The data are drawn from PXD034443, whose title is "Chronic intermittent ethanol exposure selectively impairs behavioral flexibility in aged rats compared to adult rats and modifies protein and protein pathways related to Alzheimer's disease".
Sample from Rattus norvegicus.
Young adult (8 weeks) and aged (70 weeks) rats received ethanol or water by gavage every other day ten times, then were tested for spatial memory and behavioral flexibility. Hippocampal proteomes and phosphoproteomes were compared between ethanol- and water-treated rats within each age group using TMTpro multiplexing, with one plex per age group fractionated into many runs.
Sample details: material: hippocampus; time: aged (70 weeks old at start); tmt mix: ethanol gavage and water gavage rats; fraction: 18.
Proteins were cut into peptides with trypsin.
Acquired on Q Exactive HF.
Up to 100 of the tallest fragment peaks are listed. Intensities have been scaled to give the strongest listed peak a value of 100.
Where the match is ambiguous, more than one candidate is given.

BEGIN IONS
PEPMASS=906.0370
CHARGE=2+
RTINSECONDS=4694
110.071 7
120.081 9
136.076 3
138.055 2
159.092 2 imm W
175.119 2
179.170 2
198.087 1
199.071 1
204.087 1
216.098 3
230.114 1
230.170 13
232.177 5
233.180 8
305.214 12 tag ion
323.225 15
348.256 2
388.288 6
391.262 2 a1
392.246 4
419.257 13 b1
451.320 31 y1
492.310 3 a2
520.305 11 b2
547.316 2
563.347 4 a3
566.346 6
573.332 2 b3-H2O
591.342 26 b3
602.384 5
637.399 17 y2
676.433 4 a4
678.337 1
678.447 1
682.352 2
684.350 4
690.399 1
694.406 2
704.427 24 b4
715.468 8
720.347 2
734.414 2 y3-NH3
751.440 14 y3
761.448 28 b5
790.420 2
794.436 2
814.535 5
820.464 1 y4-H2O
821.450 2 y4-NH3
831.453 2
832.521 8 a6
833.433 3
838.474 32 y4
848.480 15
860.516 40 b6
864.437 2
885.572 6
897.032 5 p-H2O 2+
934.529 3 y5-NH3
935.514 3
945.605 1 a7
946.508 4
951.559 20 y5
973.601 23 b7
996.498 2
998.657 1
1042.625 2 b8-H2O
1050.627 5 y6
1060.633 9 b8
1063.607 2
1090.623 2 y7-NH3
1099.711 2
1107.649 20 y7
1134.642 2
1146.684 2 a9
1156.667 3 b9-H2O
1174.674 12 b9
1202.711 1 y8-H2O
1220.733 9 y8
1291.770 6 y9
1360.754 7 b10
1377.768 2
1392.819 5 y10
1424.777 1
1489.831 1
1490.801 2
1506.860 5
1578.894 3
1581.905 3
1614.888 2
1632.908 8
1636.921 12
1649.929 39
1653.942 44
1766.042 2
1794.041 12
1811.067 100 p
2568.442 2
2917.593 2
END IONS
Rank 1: [TMTpro]-NTALGVISNWK[TMTpro]
Certainty: very strong, 99%
Calculated monoisotopic mass: 1810.0598 Da
Share of listed intensity explained: 62%
Neutral mass: 1810.059 Da
Order not shown by the fragments: none